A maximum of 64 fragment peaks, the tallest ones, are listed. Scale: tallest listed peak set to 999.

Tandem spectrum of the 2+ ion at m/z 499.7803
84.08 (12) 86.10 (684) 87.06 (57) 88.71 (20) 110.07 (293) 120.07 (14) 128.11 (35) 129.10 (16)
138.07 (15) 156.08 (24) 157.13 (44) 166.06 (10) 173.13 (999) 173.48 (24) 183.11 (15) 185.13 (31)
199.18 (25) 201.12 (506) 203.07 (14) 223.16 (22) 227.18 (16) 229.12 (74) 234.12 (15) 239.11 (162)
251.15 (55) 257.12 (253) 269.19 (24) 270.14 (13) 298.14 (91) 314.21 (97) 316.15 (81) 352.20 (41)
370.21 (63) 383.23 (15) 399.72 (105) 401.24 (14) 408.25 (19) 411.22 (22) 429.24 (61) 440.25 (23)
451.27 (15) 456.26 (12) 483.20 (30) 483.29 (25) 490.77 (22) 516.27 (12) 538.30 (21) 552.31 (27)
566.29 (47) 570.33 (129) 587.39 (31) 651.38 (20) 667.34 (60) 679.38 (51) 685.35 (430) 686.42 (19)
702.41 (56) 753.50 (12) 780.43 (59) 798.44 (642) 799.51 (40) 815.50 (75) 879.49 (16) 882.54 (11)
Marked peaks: 120.07 (y1 +T) | 257.12 (y2 +H) | 370.21 (y3 +L) | 483.29 (y4 +L) | 570.33 (y5 +S) | 685.35 (y6 +D) | 798.44 (y7 +I) | 399.72 (y7(2+)) | 456.26 (y8(2+) +L) | 201.12 (b2 +SL) | 314.21 (b3 +I) | 429.24 (b4 +D) | 516.27 (b5 +S) | 879.49 (b8 +LLH) | 440.25 (b8(2+)) | 239.11 (y2-H2O) | 352.20 (y3-H2O) | 552.31 (y5-H2O) | 667.34 (y6-H2O) | 780.43 (y7-H2O) | 183.11 (b2-H2O) | 411.22 (b4-H2O) | 173.13 (a2) | 401.24 (a4) | 490.77 (prec-H2O(2+)) | 199.18 (internal LI-CO) | 203.07 (internal DS) | 223.16 (internal LH-CO) | 227.18 (internal LI) | 229.12 (internal ID) | 251.15 (internal LH) | 298.14 (internal IDS-H2O) | 316.15 (internal IDS) | 451.27 (internal SLLH) | 86.10 (Imm-L/I) | 110.07 (Imm-H)
Suggested sequence: SLIDSLLHT
ID confidence: firm
Close rivals: none in contention
Mods: none
Precursor mass error: +1.6 ppm
Intensity explained: 87%
Cleavages seen: 8 of 8
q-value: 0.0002
Source protein: Ryanodine receptor 2 (RYR2, Q92736)
Species: Homo sapiens
Stretches of unproven order: none
Probably mixed in: SIIGRLLEV (2+, m/z 500.31): 686.42 (y6) | 753.50 (b7) | 799.51 (y7) | 882.54 (b8)

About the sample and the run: Taxonomy: Homo sapiens. Experimental condition: run type: fraction series; strain: SK-N-MC expressing HLA-A*02:01; material: cells; health: Ewing sarcoma; treatment: interferon gamma; dose: 100 IU/mL; time: 24 h; extract: HLA class I peptides (bb7.2 immunoprecipitation); fraction: 3. A protease was not used on the sample before the peptides were measured. These are HCD spectra acquired on Orbitrap Fusion.